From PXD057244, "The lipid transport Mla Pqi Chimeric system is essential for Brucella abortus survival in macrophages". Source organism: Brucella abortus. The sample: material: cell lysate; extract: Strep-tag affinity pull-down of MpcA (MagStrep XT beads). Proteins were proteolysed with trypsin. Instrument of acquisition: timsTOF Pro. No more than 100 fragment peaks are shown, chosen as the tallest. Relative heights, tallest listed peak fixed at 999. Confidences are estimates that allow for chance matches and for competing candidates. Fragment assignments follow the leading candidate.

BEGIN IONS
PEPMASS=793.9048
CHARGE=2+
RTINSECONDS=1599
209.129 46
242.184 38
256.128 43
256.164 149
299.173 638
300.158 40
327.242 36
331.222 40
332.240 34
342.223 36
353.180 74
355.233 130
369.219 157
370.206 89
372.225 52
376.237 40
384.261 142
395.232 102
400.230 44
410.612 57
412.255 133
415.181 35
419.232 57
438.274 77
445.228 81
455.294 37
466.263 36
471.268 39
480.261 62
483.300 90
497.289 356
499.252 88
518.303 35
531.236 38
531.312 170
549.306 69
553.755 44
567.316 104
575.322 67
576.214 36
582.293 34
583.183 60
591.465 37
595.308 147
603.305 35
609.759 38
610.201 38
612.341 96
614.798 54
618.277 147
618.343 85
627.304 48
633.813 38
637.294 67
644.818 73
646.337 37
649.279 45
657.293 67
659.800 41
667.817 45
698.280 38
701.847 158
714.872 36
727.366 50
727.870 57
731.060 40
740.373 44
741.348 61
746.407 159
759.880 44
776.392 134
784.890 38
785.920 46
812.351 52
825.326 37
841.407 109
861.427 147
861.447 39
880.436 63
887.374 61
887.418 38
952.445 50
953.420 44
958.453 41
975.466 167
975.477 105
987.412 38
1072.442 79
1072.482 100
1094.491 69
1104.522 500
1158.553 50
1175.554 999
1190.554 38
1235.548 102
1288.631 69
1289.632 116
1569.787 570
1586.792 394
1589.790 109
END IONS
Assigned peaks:
y5+ 531.312
y6+ 618.343
y7+ 746.407
y8+ 861.427
y9+ 975.477
y10+ 1104.522
y11+ 1175.554
y12+ 1288.631
y12++ 644.818
y13++ 701.847
b3+ 299.173
b4+ 412.255
b5+ 483.300
b6+ 612.341
b8+ 841.407
y9-NH3+ 958.453
b4-NH3+ 395.232
b5-NH3+ 466.263
b6-NH3+ 595.308
b9-NH3+ 952.445
a4+ 384.261
prec-H2O++ 784.890
Proposed peptides: {"ALNLAENDQSAEAIK": 0.99}
Monoisotopic mass: 1585.7948 Da | Explained intensity: 41% | Cleavages seen: 9 of 14 | Source protein: TPR domain protein (BruAb1_0425, Q57EW3) | Measured neutral mass: 1585.795 Da | Order not shown by the fragments: A1-L2, A11-K15